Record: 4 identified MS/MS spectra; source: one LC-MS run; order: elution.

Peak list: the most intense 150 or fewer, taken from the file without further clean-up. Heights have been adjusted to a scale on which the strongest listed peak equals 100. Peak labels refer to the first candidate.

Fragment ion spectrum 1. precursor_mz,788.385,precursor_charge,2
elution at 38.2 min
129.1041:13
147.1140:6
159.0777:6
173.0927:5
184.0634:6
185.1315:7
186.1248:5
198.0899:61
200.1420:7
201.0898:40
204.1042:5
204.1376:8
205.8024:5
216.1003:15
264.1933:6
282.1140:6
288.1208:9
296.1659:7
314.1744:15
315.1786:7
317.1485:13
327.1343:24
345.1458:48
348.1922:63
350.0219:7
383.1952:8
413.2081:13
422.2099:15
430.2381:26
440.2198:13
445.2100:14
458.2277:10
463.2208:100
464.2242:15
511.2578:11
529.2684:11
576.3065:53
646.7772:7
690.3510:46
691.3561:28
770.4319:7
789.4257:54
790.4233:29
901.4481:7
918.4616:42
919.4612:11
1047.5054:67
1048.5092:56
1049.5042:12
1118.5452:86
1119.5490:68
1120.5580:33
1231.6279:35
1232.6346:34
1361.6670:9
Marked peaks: y1 at 147.1140 | y2 at 204.1376 | y4 at 348.1922 | y5 at 463.2208 | y6 at 576.3065 | y7 at 690.3510 | y9 at 918.4616 | y10 at 1047.5054 | y11 at 1118.5452 | y12 at 1231.6279 | b3 at 216.1003 | b4 at 345.1458 | b5 at 458.2277 | b6 at 529.2684 | y1-18 at 129.1041 | y2-18 at 186.1248 | y5-18 at 445.2100 | y9-17 at 901.4481 | b3-18 at 198.0899 | b4-18 at 327.1343 | b5-18 at 440.2198 | b6-18 at 511.2578 | a4 at 317.1485 | a5 at 430.2381 | internal SA at 159.0777 | internal AE-28 at 173.0927 | internal LA at 185.1315 | internal AE at 201.0898 | internal SAE at 288.1208 | internal AEL-18 at 296.1659 | internal AEL at 314.1744 | internal AEL M+1 at 315.1786 | y5 M+1 at 464.2242 | y7 M+1 at 691.3561 | y9 M+1 at 919.4612 | y10 M+1 at 1048.5092 | y10 M+2 at 1049.5042 | y11 M+1 at 1119.5490 | y11 M+2 at 1120.5580 | y12 M+1 at 1232.6346
Best match: GSAELAEEVNLN(deam)GSGK (prob. 99%)
Protein: T-complex protein 1 subunit delta (CCT4, P50991) | Protein positions: 357-372 | Taxon: Homo sapiens

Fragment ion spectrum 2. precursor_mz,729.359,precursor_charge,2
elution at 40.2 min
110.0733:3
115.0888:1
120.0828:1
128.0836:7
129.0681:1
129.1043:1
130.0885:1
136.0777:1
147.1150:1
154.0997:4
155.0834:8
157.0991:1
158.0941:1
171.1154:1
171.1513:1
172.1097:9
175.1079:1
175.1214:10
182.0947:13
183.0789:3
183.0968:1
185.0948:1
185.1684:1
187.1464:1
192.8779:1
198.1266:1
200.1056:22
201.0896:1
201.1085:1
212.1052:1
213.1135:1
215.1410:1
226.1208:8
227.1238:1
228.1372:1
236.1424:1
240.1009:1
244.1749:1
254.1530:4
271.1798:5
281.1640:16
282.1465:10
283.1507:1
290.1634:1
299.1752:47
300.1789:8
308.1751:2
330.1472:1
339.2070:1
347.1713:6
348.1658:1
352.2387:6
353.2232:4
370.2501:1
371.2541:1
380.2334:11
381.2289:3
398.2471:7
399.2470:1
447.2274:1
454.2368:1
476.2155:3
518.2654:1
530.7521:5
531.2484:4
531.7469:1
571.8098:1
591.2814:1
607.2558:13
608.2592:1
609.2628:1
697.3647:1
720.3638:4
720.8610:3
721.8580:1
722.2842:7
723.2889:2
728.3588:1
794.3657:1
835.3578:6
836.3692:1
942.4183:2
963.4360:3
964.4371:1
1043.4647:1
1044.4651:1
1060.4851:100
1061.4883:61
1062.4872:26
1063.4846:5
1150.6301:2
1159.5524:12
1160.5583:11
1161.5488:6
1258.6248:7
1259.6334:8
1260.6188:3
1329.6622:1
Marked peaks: y1 at 175.1214 | y3 at 347.1713 | y4 at 476.2155 | y5 at 607.2558 | y6 at 722.2842 | y8 at 963.4360 | y9 at 1060.4851 | y9^2 at 530.7521 | y10 at 1159.5524 | y11 at 1258.6248 | y12 at 1329.6622 | b2 at 200.1056 | b3 at 299.1752 | b4 at 398.2471 | y1-17 at 158.0941 | y3-17 at 330.1472 | y9-17 at 1043.4647 | b2-18 at 182.0947 | b2-17 at 183.0789 | b3-18 at 281.1640 | b3-17 at 282.1465 | b4-18 at 380.2334 | a2 at 172.1097 | a3 at 271.1798 | a4 at 370.2501 | precursor-18^2 at 720.3638 | internal AV at 171.1154 | internal PQ-28 at 198.1266 | internal PQ at 226.1208 | internal PQI at 339.2070 | internal PQID at 454.2368 | b2-18 M+1 at 183.0968 | b2 M+1 at 201.1085 | internal PQ M+1 at 227.1238 | b3-17 M+1 at 283.1507 | b3 M+1 at 300.1789 | b4 M+1 at 399.2470 | y5 M+1 at 608.2592 | y5 M+2 at 609.2628 | precursor-18^2 M+1 at 720.8610 | y6 M+1 at 723.2889 | y8 M+1 at 964.4371 | y9-17 M+1 at 1044.4651 | y9 M+1 at 1061.4883 | y9 M+2 at 1062.4872 | y9 M+3 at 1063.4846 | y10 M+1 at 1160.5583 | y11 M+1 at 1259.6334
Best match: QAVVPQIDMEGDR (prob. 99%)
Protein: Tubulin monoglycylase TTLL3 (TTLL3, Q9Y4R7) | Protein positions: 265-277 | Taxon: Homo sapiens

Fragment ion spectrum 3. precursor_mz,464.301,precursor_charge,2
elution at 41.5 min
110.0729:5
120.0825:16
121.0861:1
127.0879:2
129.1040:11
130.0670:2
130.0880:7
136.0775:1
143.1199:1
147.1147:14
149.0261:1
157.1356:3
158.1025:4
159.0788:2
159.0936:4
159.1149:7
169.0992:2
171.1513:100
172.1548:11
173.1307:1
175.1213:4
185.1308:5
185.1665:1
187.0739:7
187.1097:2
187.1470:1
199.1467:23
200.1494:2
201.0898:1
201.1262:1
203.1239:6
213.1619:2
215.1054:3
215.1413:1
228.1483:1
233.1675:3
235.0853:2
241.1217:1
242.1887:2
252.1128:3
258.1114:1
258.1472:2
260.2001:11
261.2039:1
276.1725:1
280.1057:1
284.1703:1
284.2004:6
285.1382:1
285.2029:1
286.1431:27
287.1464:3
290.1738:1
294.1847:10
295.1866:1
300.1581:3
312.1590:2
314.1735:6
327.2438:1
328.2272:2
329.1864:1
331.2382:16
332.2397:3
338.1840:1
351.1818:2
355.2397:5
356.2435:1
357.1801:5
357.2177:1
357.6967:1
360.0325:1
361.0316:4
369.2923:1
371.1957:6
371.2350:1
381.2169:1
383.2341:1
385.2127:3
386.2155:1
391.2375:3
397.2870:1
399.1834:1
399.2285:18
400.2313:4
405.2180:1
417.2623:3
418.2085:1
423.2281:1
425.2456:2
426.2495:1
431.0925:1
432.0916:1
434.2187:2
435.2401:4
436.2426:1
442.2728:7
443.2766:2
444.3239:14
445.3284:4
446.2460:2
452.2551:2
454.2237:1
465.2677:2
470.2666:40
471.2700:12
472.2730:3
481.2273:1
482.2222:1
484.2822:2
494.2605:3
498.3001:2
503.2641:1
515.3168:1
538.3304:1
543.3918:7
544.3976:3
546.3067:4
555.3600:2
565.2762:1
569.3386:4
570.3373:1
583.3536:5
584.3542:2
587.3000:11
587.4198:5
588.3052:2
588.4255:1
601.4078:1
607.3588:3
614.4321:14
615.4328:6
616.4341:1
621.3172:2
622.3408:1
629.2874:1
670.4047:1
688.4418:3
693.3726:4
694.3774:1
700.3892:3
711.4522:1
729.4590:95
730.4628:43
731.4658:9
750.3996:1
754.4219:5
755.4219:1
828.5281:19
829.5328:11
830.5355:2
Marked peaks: y1 at 147.1147 | y2 at 260.2001 | y3 at 331.2382 | y4 at 444.3239 | y5 at 543.3918 | y6 at 614.4321 | y7 at 729.4590 | y8 at 828.5281 | b2 at 199.1467 | b3 at 314.1735 | b4 at 385.2127 | b5 at 484.2822 | y1-18 at 129.1040 | y1-17 at 130.0880 | y2-18 at 242.1887 | y7-18 at 711.4522 | a2 at 171.1513 | a4 at 357.2177 | internal LA-28 at 157.1356 | internal DA-28 at 159.0788 | internal LA at 185.1308 | internal VL-28 at 185.1665 | internal DA at 187.0739 | internal VD-28 at 187.1097 | internal VL at 213.1619 | internal VD at 215.1054 | internal AVL at 284.2004 | internal VDA at 286.1431 | internal AVLA at 355.2397 | internal VLAI at 397.2870 | internal DAVL at 399.2285 | a2 M+1 at 172.1548 | b2 M+1 at 200.1494 | y2 M+1 at 261.2039 | internal AVL M+1 at 285.2029 | internal VDA M+1 at 287.1464 | y3 M+1 at 332.2397 | internal AVLA M+1 at 356.2435 | b4 M+1 at 386.2155 | internal DAVL M+1 at 400.2313 | y4 M+1 at 445.3284 | y5 M+1 at 544.3976 | y6 M+1 at 615.4328 | y6 M+2 at 616.4341 | y7 M+1 at 730.4628 | y7 M+2 at 731.4658 | y8 M+1 at 829.5328 | y8 M+2 at 830.5355
Best match: VVDAVLAIK (prob. 99%)
Protein: T-complex protein 1 subunit alpha (TCP1, P17987) | Protein positions: 172-180 | Taxon: Homo sapiens

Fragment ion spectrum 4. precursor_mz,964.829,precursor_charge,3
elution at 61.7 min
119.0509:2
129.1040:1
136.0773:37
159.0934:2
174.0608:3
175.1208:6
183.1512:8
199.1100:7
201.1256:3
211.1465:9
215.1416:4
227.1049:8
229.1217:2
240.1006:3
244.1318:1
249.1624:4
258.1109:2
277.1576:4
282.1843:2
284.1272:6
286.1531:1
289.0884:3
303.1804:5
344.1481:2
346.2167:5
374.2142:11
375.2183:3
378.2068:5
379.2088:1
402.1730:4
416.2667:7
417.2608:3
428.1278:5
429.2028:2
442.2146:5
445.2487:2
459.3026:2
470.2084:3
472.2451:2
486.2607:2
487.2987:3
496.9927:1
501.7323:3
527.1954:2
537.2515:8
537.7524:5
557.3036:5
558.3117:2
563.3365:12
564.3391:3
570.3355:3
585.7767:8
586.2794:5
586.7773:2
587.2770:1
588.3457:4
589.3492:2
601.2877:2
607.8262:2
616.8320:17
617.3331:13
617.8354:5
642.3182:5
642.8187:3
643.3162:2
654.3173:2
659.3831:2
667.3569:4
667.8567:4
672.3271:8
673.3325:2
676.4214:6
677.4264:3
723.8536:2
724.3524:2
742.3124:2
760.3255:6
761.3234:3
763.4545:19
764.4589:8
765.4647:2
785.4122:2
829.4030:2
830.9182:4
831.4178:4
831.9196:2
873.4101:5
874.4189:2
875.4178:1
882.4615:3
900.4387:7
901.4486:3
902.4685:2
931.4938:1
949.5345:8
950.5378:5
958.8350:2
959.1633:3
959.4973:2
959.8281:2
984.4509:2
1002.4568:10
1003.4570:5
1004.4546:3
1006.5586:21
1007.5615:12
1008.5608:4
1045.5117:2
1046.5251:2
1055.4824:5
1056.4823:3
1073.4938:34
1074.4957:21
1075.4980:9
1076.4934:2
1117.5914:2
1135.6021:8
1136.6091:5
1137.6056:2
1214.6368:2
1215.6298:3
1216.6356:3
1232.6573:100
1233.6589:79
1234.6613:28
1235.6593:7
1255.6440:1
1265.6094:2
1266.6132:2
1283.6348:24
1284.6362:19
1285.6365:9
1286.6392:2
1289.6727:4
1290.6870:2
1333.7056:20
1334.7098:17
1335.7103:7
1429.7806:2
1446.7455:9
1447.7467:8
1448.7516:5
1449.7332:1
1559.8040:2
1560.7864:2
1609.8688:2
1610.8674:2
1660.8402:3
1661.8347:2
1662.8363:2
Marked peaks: y1 at 175.1208 | y2 at 303.1804 | y3 at 416.2667 | y4 at 563.3365 | y5 at 676.4214 | y6 at 763.4545 | y7 at 949.5345 | y8 at 1006.5586 | y9 at 1135.6021 | y10 at 1232.6573 | y10^2 at 616.8320 | y11 at 1333.7056 | y11^2 at 667.3569 | y13 at 1609.8688 | b1 at 174.0608 | b2 at 289.0884 | b3 at 402.1730 | b6 at 760.3255 | b7 at 873.4101 | b8 at 1002.4568 | b8^2 at 501.7323 | b9 at 1073.4938 | b9^2 at 537.2515 | b10^2 at 585.7767 | b11 at 1283.6348 | b11^2 at 642.3182 | b12^2 at 723.8536 | b14 at 1660.8402 | b14^2 at 830.9182 | y2-17 at 286.1531 | y9-18 at 1117.5914 | y10-18 at 1214.6368 | y10-17 at 1215.6298 | y10-18^2 at 607.8262 | b6-18 at 742.3124 | b8-18 at 984.4509 | b9-18 at 1055.4824 | a11 at 1255.6440 | precursor-18^3 at 958.8350 | precursor-17^3 at 959.1633 | precursor^2 at 1446.7455 | internal PL-28 at 183.1512 | internal TP at 199.1100 | internal SL at 201.1256 | internal PL at 211.1465 | internal LT at 215.1416 | internal PE at 227.1049 | internal DI at 229.1217 | internal DK at 244.1318 | internal LY-28 at 249.1624 | internal LY at 277.1576 | internal APL at 282.1843 | internal PEG at 284.1272 | internal DID at 344.1481 | internal PLY at 374.2142 | internal YLT at 378.2068 | internal DLEA at 429.2028 | internal APLY at 445.2487 | internal PEGW at 470.2084 | internal DIDK at 472.2451 | internal KDLE at 486.2607 | internal PLYL at 487.2987 | internal PLYLT at 588.3457 | imm Y at 136.0773 | imm W at 159.0934 | internal PLY M+1 at 375.2183 | internal YLT M+1 at 379.2088 | b9^2 M+1 at 537.7524 | y4 M+1 at 564.3391 | b10^2 M+1 at 586.2794 | b10^2 M+2 at 586.7773 | b10^2 M+3 at 587.2770 | internal PLYLT M+1 at 589.3492 | y10^2 M+1 at 617.3331 | y10^2 M+2 at 617.8354 | b11^2 M+1 at 642.8187 | b11^2 M+2 at 643.3162 | y11^2 M+1 at 667.8567 | y5 M+1 at 677.4264 | b12^2 M+1 at 724.3524 | b6 M+1 at 761.3234 | y6 M+1 at 764.4589 | y6 M+2 at 765.4647 | b14^2 M+1 at 831.4178 | b14^2 M+2 at 831.9196 | b7 M+1 at 874.4189 | b7 M+2 at 875.4178 | y7 M+1 at 950.5378 | precursor-17^3 M+1 at 959.4973 | precursor-17^3 M+2 at 959.8281 | b8 M+1 at 1003.4570 | b8 M+2 at 1004.4546 | y8 M+1 at 1007.5615 | y8 M+2 at 1008.5608 | b9-18 M+1 at 1056.4823 | b9 M+1 at 1074.4957 | b9 M+2 at 1075.4980 | b9 M+3 at 1076.4934 | y9 M+1 at 1136.6091 | y9 M+2 at 1137.6056 | y10-17 M+1 at 1216.6356 | y10 M+1 at 1233.6589 | y10 M+2 at 1234.6613 | y10 M+3 at 1235.6593 | b11 M+1 at 1284.6362 | b11 M+2 at 1285.6365 | b11 M+3 at 1286.6392 | y11 M+1 at 1334.7098 | y11 M+2 at 1335.7103 | y13 M+1 at 1610.8674 | b14 M+1 at 1661.8347 | b14 M+2 at 1662.8363
Best match: (ac)-MDIDKDLEAPLYLTPEGWSLFLQR (prob. 99%)
Protein: Tubulin monoglycylase TTLL3 (TTLL3, Q9Y4R7) | Protein positions: 213-236 | Taxon: Homo sapiens

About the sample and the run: Sample organism: Homo sapiens. The spectra were recorded with HCD fragmentation.